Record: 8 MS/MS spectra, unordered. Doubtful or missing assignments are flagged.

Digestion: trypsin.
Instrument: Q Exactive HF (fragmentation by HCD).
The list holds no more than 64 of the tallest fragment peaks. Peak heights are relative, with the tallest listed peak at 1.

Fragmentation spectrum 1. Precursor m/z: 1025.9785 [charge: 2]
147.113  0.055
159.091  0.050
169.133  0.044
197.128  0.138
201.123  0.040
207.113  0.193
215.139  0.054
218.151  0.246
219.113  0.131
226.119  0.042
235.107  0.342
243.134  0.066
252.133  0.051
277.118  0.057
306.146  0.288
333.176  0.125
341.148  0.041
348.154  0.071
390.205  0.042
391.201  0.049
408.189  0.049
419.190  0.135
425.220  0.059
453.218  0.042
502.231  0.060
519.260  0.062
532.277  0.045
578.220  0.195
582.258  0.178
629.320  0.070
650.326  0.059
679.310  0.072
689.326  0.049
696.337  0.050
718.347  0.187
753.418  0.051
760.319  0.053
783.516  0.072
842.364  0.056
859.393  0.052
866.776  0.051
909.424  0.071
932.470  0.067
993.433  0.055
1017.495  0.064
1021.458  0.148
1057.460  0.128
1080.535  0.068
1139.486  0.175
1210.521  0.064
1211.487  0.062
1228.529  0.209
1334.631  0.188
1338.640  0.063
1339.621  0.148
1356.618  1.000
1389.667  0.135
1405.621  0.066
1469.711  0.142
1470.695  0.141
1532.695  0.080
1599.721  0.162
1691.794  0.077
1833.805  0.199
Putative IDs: {"YAAFEIPQDIYAQWDAK + a sodium ion in place of a proton (+21.982 Da) (site open)": "90%"}
Precursor neutral mass: 2049.942 Da
What each peak is:
147.11 → y1
159.09 → Imm-W
201.12 → y2-NH3
207.11 → a2
215.14 → int. EI-CO
218.15 → y2
219.11 → int. AF
226.12 → int. PQ
235.11 → b2
243.13 → int. EI
277.12 → int. FE
306.15 → b3
333.18 → y3
348.15 → int. AFE
390.21 → int. FEI
419.19 → int. AAFE
425.22 → a4
453.22 → b4
502.23 → y4-NH3
519.26 → y4
582.26 → b5
718.35 → y6
1057.46 → b9
1356.62 → y11
1469.71 → y12
1532.70 → b13
1833.81 → b15

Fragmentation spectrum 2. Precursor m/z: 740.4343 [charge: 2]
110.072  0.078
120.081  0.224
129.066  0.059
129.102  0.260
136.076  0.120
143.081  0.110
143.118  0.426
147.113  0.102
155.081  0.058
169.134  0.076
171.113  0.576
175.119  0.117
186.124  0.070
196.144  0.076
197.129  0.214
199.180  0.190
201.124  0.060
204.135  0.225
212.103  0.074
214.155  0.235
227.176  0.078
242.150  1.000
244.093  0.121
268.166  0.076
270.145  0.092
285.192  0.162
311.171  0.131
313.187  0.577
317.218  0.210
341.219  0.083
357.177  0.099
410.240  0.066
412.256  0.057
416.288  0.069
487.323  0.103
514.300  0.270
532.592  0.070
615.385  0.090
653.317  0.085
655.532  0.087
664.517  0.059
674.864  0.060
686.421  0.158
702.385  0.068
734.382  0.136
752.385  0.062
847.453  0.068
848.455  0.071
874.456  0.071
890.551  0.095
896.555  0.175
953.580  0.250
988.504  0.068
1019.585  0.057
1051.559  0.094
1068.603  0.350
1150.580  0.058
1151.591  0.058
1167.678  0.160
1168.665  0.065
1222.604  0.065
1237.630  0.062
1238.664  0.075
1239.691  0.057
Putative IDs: {"AVAAVN[Deamidated]GPIAQAVLGK": "99%"}
Precursor error: +5.7 ppm
Intensity explained: 62%
Cleavages seen: 13 of 15
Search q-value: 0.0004
Precursor neutral mass: 1478.854 Da
Residues whose order the peaks leave open: A1-V2, P8-I9
What each peak is:
129.10 → y1-H2O
143.08 → int. AA
143.12 → a2
147.11 → y1
155.08 → int. GP
171.11 → b2
186.12 → y2-H2O
204.14 → y2
214.16 → a3
242.15 → b3
268.17 → int. GPI
285.19 → a4
313.19 → b4
317.22 → y3
341.22 → int. VAAV
357.18 → int. AAVN[Deamidated]
410.24 → int. PIAQ
412.26 → b5
416.29 → y4
487.32 → y5
615.39 → y6
686.42 → y7
848.46 → b10-NH3
896.56 → y9
953.58 → y10
1068.60 → y11
1167.68 → y12

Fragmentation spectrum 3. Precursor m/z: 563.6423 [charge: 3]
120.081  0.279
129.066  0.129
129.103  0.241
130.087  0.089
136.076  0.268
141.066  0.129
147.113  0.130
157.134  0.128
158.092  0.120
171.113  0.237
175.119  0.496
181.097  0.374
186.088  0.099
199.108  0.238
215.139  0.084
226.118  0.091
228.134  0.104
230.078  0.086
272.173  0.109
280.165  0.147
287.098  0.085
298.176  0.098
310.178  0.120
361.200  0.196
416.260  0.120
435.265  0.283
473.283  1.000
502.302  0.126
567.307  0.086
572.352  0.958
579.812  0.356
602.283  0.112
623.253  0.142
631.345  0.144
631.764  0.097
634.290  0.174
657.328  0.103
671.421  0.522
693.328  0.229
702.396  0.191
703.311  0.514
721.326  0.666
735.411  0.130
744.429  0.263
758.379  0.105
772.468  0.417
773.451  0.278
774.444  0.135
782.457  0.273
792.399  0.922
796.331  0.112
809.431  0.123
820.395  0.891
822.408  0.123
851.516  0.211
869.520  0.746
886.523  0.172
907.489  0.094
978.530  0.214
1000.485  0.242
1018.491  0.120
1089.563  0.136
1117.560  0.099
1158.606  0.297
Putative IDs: {"NRYD[Methyl]ASVPTVVGAVAR": "60%", "NR[Methyl]YDASVPTVVGAVAR": "30%"}
Precursor neutral mass: 1687.905 Da
What each peak is, assuming the first:
129.07 → int. GA
136.08 → Imm-Y
158.09 → y1-NH3
171.11 → int. AV
175.12 → y1
181.10 → int. PT-H2O
199.11 → int. PT
228.13 → int. VGA
280.17 → int. VPT-H2O
298.18 → int. VPT
416.26 → y4
435.27 → y9²⁺
473.28 → y5
572.35 → y6
634.29 → b5
671.42 → y7
693.33 → a6
703.31 → b6-H2O
721.33 → b6
772.47 → y8
792.40 → a7
820.40 → b7
851.52 → y9-H2O
869.52 → y9
1000.49 → b9-H2O
1018.49 → b9
1089.56 → a10
1117.56 → b10

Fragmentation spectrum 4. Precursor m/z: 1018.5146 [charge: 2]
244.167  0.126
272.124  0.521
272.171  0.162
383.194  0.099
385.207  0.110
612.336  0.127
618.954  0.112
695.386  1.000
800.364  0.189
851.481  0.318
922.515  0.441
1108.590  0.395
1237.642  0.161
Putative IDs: {"[Carbamidomethyl]-VDIDNWQWAGVPFYLR": "35%"}
Precursor neutral mass: 2035.015 Da
What each peak is:
272.12 → b2
385.21 → b3
695.39 → y5
851.48 → y7
922.52 → y8
1108.59 → y9

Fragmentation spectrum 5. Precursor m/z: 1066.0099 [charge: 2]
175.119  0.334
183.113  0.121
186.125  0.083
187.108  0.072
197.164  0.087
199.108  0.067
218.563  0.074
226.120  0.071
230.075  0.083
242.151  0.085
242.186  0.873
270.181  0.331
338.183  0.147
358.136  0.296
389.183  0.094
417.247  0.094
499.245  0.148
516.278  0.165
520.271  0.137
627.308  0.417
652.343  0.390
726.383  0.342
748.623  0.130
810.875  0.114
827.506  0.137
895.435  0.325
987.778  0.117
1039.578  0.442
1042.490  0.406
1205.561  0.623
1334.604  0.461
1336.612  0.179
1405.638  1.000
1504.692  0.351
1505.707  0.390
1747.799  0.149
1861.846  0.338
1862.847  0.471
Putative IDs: {"[Carbamidomethyl]-VINDQVAEYFNESQVYR": "55%"}
Precursor neutral mass: 2130.005 Da
What each peak is:
175.12 → y1
230.08 → int. ND
242.19 → a2
270.18 → b2
338.18 → y2
358.14 → int. NDQ
499.25 → b4
627.31 → b5
652.34 → y5
726.38 → b6
895.44 → y7
1042.49 → y8
1205.56 → y9
1334.60 → y10
1405.64 → y11
1504.69 → y12
1505.71 → y12 iso1
1747.80 → y14
1861.85 → y15
1862.85 → y15 iso1

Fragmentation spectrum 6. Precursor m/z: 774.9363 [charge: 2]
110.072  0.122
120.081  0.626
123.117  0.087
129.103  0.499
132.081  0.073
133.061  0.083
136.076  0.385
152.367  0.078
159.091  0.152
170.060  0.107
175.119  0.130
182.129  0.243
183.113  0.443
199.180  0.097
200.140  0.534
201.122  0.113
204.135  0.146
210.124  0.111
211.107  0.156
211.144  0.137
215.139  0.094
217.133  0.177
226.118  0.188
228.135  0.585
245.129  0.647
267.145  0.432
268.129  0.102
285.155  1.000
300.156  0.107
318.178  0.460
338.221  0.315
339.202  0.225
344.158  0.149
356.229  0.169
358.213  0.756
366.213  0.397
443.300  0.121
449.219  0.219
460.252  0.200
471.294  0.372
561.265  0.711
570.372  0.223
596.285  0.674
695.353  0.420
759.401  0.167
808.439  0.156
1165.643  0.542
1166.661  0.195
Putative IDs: no reliable match
Precursor neutral mass: 1547.858 Da

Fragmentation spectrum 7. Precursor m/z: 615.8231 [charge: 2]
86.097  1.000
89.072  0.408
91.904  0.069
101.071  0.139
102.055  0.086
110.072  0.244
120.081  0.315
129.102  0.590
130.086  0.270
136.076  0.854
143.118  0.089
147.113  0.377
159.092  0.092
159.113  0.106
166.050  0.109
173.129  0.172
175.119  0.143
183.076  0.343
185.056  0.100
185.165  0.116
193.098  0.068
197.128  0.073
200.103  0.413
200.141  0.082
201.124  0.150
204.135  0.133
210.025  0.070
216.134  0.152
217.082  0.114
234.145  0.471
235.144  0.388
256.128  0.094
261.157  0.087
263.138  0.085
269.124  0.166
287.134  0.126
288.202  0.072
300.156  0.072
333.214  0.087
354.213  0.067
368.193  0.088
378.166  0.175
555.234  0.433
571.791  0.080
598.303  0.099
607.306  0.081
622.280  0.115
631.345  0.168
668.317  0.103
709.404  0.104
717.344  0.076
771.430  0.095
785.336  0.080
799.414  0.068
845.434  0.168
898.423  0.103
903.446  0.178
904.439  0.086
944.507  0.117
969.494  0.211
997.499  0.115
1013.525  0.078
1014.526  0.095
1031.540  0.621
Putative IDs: {"AQSVVDYLVSK + a sodium ion in place of a proton (+21.982 Da) (site open)": "90%"}
Precursor neutral mass: 1229.632 Da
What each peak is:
86.10 → Imm-L/I
101.07 → Imm-Q
129.10 → y1-H2O
130.09 → y1-NH3
136.08 → Imm-Y
147.11 → y1
183.08 → b2-NH3
200.10 → b2
216.13 → y2-H2O
234.15 → y2
269.12 → b3-H2O
287.13 → b3
333.21 → y3
368.19 → b4-H2O
571.79 → y10-NH3²⁺
607.31 → precursor-NH3²⁺
622.28 → b6
785.34 → b7
845.43 → y7
898.42 → b8
944.51 → y8
997.50 → b9
1013.53 → y9-H2O
1014.53 → y9-H2O iso1
1031.54 → y9

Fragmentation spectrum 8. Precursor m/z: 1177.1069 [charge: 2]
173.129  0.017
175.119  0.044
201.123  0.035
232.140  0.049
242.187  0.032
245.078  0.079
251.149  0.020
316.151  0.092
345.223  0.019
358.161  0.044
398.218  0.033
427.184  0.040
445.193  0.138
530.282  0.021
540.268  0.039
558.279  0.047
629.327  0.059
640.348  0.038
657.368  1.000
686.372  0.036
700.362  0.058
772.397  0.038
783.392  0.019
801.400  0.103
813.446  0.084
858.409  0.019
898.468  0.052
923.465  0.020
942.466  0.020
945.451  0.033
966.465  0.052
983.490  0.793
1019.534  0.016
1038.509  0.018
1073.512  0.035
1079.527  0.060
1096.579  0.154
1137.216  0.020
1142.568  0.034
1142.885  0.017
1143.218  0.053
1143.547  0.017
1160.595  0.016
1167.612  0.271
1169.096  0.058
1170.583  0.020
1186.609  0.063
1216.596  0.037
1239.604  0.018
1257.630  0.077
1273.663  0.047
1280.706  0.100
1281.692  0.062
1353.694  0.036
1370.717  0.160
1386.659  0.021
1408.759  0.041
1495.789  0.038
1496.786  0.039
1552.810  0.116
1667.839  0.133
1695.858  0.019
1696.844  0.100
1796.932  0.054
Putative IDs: no confident match
Precursor neutral mass: 2352.199 Da